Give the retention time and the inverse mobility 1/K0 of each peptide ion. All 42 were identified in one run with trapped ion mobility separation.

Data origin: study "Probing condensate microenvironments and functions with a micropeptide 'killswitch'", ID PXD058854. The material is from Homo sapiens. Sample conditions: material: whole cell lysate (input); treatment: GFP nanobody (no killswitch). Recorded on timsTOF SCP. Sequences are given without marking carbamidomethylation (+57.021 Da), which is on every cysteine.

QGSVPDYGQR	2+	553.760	14.7	0.864
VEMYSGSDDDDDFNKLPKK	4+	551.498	25.6	0.816
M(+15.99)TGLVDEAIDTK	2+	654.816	32.4	0.948
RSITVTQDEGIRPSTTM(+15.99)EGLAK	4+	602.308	30.1	0.907
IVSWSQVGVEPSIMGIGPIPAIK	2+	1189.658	60.0	1.280
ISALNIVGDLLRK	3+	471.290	54.5	0.762
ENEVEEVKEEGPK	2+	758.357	16.5	1.011
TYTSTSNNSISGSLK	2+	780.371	20.6	1.039
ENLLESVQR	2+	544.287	29.8	0.860
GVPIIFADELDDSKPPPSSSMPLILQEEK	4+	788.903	54.9	1.052
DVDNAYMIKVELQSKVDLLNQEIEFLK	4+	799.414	61.0	0.991
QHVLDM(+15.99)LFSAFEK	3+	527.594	50.1	0.797
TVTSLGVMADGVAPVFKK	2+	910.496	42.7	1.238
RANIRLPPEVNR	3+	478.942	21.8	0.747
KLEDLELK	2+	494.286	24.3	0.841
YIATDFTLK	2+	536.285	36.0	0.854
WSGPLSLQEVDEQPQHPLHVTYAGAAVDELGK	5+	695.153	41.7	0.982
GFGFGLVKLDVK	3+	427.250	45.9	0.768
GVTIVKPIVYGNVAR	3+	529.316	34.0	0.837
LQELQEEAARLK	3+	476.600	26.7	0.767
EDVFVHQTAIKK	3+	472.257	18.5	0.743
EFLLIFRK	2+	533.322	42.6	0.881
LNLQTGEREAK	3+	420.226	15.3	0.720
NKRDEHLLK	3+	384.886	10.9	0.680
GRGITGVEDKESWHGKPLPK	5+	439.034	19.6	0.767
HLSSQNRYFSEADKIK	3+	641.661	20.4	0.924
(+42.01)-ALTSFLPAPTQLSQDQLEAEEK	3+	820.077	59.4	0.988
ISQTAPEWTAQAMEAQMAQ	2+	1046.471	43.5	1.204
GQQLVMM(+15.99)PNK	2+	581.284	27.3	0.886
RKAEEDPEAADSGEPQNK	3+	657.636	11.1	0.870
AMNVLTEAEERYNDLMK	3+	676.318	47.5	0.910
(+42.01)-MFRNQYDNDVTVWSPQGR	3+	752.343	44.0	0.971
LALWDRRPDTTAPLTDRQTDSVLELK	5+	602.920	41.3	0.882
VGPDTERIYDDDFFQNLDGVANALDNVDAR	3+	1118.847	59.0	1.084
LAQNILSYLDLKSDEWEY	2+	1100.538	59.9	1.211
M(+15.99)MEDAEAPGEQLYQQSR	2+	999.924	29.6	1.137
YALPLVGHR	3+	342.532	31.0	0.694
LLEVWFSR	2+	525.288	45.6	0.859
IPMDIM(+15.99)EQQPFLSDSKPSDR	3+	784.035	49.6	0.958
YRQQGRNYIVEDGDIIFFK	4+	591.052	40.8	0.870
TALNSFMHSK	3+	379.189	24.3	0.702
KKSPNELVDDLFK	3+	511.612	37.0	0.757